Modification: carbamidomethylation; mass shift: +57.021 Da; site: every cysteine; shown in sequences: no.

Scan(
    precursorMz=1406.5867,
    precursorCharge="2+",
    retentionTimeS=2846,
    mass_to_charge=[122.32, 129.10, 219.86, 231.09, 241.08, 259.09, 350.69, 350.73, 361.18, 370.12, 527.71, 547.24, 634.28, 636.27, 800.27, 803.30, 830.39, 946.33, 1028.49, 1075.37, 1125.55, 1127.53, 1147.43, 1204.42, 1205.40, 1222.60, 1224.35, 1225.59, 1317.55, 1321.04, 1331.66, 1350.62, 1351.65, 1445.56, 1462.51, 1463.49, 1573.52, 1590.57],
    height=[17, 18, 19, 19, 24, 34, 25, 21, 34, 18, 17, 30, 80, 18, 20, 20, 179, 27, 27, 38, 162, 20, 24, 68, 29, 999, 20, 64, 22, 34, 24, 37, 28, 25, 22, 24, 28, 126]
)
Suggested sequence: WENEEEEEEEEQPPPTPVSGEEGR, very likely
Mods: none | Formula: C117H170N30O51 | Theoretical neutral mass: 2811.1631 Da | Mass error: -1.5 ppm | Explained intensity: 79% | Measured neutral mass: 2811.159 Da
Peak assignments:
y12: 1222.60
y8: 830.39
y11: 1125.55
b12: 1590.57
y6: 634.28
b9: 1204.42
b8: 1075.37
int EE: 259.09
y3: 361.18
y5: 547.24
b12-NH3: 1573.52
y10: 1028.49
b7: 946.33
int EE-H2O: 241.08
b11: 1462.51
b6-NH3: 800.27
int EE-CO: 231.09

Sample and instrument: Organism: Homo sapiens. Recorded for this sample: extract: whole proteome; method: triplex SILAC (light/medium/heavy), basic reversed-phase fractionation, Q Exactive; silac mix: light lenalidomide 1 uM, medium lenalidomide 10 uM, heavy DMSO; fraction: A. Protease used: trypsin. The peptide ions were fragmented by HCD.